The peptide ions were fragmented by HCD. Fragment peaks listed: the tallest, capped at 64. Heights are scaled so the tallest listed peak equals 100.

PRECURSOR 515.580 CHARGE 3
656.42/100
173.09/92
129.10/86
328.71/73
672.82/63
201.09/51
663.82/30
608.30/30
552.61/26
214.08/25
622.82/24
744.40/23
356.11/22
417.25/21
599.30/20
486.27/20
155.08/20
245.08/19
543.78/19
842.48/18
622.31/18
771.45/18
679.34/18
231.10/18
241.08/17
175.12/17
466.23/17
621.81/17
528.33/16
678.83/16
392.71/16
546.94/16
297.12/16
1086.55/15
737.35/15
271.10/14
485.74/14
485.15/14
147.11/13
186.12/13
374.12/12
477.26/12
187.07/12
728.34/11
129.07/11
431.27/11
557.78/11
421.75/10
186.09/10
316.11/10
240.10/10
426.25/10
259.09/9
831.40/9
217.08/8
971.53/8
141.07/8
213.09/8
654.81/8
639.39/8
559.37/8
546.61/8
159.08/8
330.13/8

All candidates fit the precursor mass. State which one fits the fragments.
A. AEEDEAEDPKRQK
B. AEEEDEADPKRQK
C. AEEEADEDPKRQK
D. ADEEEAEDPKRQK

Chosen: B (AEEEDEADPKRQK).

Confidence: 99%
Peak annotations:
y_1: 147.11
y_3: 431.27
y_4: 559.37
y_5: 656.42
y_5++: 328.71
y_6: 771.45
y_7: 842.48
y_7++: 421.75
y_8: 971.53
y_8++: 486.27
y_9: 1086.55
y_9++: 543.78
y_10++: 608.30
y_11++: 672.82
y_12++: 737.35
b_2: 201.09
b_3: 330.13
y_1-H2O: 129.10
y_5-NH3: 639.39
y_8-H2O++: 477.26
y_10-H2O++: 599.30
y_11-H2O++: 663.82
y_12-H2O++: 728.34
a_2: 173.09
AD-CO internal: 159.08
AD internal: 187.07
DP internal: 213.09
ED-CO internal: 217.08
EE-CO internal: 231.10
EE-H2O internal: 241.08
ED internal: 245.08
EE internal: 259.09
DEA internal: 316.11
EED-H2O internal: 356.11
EED internal: 374.12